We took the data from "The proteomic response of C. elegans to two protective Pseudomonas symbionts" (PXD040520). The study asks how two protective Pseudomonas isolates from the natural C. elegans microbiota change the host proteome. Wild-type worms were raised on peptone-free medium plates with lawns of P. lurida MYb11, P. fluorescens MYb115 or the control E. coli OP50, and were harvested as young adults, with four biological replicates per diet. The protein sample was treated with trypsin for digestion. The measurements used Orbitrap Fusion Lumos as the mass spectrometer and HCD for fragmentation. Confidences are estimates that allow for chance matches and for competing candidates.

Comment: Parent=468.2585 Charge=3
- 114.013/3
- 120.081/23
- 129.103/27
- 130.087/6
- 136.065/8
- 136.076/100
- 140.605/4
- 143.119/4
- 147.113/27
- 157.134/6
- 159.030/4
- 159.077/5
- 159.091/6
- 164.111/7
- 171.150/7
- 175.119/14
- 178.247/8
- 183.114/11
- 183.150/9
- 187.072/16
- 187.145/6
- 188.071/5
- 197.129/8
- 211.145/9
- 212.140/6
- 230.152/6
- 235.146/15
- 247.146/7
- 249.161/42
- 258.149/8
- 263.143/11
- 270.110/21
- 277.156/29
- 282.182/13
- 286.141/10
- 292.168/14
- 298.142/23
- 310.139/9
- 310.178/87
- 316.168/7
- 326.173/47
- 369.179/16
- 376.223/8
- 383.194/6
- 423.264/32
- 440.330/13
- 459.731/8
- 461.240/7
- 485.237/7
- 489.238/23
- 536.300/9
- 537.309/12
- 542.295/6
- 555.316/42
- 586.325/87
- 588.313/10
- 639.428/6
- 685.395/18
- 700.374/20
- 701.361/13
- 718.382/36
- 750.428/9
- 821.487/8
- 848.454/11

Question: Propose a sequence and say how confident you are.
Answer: KTPLDYVYLYK
Estimated confidence: 99%

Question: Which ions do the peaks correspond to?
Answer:
- y1, 147.113
- y2, 310.178
- y3, 423.264
- y4, 586.325
- y5, 685.395
- y6, 848.454
- b2, 230.152
- b5, 555.316
- b6, 718.382
- y1-H2O, 129.103
- y1-NH3, 130.087
- y2-H2O, 292.168
- b2-H2O, 212.140
- b5-H2O, 537.309
- b6-H2O, 700.374
- b6-NH3, 701.361
- int(PL-CO), 183.150
- int(PL), 211.145
- int(YL-CO), 249.161
- int(YL), 277.156
- int(PLD), 326.173
- int(VYL), 376.223
- int(PLDY), 489.238
- Y immonium, 136.076

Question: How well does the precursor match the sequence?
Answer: -0.5 ppm, based on a calculated m/z of 468.2587.

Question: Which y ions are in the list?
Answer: y1, y2, y3, y4, y5 and y6.